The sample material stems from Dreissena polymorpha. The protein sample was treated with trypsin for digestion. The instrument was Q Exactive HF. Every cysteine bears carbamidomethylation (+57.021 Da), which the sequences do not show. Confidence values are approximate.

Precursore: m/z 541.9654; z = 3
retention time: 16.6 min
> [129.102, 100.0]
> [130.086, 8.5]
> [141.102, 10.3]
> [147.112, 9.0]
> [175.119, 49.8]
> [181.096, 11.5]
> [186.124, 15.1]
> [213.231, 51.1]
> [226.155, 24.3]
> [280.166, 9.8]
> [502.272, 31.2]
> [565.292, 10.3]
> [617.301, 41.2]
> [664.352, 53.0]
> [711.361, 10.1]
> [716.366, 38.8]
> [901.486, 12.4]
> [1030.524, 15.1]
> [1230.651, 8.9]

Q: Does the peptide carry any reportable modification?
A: None.

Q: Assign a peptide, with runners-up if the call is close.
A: KPAPTVEGKVDQAQR
Probability: 0.99

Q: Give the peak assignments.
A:
m/z 175.119: y1
m/z 186.124: internal GK
m/z 226.155: b2
m/z 280.166: b3-NH3
m/z 502.272: y4
m/z 617.301: y5
m/z 664.352: y12^2
m/z 716.366: y6
m/z 901.486: y8
m/z 1030.524: y9
m/z 1230.651: y11